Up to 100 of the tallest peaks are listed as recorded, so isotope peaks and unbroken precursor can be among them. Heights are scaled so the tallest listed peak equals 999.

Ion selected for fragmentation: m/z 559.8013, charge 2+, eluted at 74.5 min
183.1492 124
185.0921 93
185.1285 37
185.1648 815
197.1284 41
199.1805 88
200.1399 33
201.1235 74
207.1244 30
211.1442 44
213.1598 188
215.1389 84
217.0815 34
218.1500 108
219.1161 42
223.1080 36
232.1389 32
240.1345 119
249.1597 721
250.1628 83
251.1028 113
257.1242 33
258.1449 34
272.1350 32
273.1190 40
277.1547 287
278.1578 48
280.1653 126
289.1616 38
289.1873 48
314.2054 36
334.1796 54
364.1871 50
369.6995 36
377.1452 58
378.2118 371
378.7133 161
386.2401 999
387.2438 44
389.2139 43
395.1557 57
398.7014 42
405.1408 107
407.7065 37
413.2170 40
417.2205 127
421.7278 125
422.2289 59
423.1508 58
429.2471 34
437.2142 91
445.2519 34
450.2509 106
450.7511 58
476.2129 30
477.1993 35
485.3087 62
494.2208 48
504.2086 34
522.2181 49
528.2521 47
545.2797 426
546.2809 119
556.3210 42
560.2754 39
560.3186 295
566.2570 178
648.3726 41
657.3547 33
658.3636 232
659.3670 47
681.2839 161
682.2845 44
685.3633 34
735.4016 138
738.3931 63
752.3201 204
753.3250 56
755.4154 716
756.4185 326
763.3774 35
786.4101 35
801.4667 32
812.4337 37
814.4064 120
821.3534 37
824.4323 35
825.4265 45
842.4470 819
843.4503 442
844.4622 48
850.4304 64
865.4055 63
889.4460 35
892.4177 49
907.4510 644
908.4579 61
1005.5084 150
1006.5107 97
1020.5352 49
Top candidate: LYSPLQQNR, probability 99%
Modified residues: none
Calculated mass: 1117.5880 Da
Bonds covered: 7 of 8
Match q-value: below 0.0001
Species: Chlorobaculum tepidum
Neutral mass: 1117.588 Da
Interpreted peaks:
249.16	a2
250.16	a2 isotope
272.14	y2-NH3
277.15	b2
278.16	b2 isotope
289.16	y2
364.19	b3
369.70	y6-NH3++
378.21	y6++
378.71	y6++ isotope
413.22	y7-NH3++
417.22	y3
421.73	y7++
422.23	y7++ isotope
528.25	y4-NH3
545.28	y4
546.28	y4 isotope
658.36	y5
659.37	y5 isotope
738.39	y6-NH3
755.42	y6
756.42	y6 isotope
812.43	b7-H2O
824.43	y7-H2O
825.43	y7-NH3
842.45	y7
843.45	y7 isotope
1005.51	y8
1006.51	y8 isotope
Apparently also in the isolation window: VIGDSYVPAAK, charge 2, m/z 560.31; its peaks: b2 213.16, y2 218.15, y3 289.19, y4 386.24, y5 485.31, y6 648.37, y7 735.40, y8 850.43, y9 907.45, y10 1020.54

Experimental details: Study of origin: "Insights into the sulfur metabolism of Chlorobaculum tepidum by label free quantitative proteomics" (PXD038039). The biological material was derived from Chlorobaculum tepidum TLS. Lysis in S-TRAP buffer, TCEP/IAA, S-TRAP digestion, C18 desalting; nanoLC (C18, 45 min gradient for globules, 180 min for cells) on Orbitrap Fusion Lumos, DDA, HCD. Sample details: material: whole cell lysate; time: 20 hours post incubation. The sample was digested using trypsin. These are HCD spectra.